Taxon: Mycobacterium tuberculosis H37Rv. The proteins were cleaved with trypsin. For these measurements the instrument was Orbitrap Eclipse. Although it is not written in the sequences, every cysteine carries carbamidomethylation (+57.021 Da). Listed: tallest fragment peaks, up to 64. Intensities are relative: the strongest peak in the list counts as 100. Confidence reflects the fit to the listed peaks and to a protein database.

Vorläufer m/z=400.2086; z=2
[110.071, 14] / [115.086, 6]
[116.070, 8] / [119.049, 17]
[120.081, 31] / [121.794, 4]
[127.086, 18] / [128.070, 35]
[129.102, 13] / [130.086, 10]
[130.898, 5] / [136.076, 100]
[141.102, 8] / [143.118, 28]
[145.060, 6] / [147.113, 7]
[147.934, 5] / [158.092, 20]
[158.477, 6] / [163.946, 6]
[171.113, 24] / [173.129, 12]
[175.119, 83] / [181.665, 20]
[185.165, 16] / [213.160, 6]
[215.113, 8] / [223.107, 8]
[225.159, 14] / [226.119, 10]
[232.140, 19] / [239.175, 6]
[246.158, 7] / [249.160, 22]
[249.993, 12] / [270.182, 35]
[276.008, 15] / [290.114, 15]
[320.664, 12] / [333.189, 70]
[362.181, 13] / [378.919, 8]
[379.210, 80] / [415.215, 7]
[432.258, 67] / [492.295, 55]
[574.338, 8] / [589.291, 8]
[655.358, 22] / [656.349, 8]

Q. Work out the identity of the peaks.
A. 175.119 y1 +R; 232.140 y2 +G; 379.210 y3 +F; 492.295 y4 +I; 655.358 y5 +Y; 145.060 b2 +GS; 158.092 y1-17; 215.113 y2-17; 362.181 y3-17; 290.114 b3-18; 120.081 immonium F; 136.076 immonium Y

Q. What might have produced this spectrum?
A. GSYIFGR - confident

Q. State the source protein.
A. Oxidoreductase (Rv0306, O07233), residues 113 to 119.